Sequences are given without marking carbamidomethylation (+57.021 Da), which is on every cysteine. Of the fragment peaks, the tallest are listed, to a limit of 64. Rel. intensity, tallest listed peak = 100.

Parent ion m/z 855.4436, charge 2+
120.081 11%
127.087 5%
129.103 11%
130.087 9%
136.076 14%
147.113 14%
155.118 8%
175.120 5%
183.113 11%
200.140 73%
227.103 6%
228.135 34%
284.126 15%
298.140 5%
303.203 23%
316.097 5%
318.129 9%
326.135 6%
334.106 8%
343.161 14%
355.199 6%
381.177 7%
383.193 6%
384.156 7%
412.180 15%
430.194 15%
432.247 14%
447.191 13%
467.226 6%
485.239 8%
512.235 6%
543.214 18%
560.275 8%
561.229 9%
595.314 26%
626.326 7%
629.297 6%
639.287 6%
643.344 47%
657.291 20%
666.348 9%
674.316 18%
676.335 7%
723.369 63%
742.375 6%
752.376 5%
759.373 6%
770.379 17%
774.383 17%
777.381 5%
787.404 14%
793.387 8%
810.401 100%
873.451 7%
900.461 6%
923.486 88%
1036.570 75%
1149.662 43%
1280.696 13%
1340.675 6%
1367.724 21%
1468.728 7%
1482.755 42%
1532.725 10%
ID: NIDSMLLLSGAYEGVK, 99%
Modifications: none
Formula: C75H124N18O25S
Theoretical neutral mass: 1708.8706 Da
Precursor error: +1.2 ppm
Intensity explained: 73%
Bonds covered: 13 of 15
Labelled peaks:
- 129.103: y1-18
- 130.087: y1-17
- 136.076: imm Y
- 147.113: y1
- 200.140: a2
- 228.135: b2
- 303.203: y3
- 316.097: internal DSM-18
- 326.135: b3-17
- 334.106: internal DSM
- 343.161: b3
- 412.180: b4-18
- 430.194: b4
- 432.247: y4
- 447.191: internal IDSM
- 561.229: b5
- 595.314: y5
- 657.291: b6-17
- 666.348: y6
- 674.316: b6
- 723.369: y7
- 770.379: b7-17
- 787.404: b7
- 810.401: y8
- 923.486: y9
- 1036.570: y10
- 1149.662: y11
- 1280.696: y12
- 1367.724: y13
- 1482.755: y14

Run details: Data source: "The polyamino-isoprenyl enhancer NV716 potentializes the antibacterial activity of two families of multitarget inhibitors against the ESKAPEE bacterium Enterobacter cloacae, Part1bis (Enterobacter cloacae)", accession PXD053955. Source organism: Enterobacter cloacae. Sample details: strain: ATCC 23355; material: cell lysate; extract: streptavidin enrichment of click-labelled proteins. Protease used: trypsin. Tandem mass spectra were obtained on Q Exactive Plus. These are deconvoluted peaks, so an ion of higher charge, the precursor included, can appear at its 1+ m/z.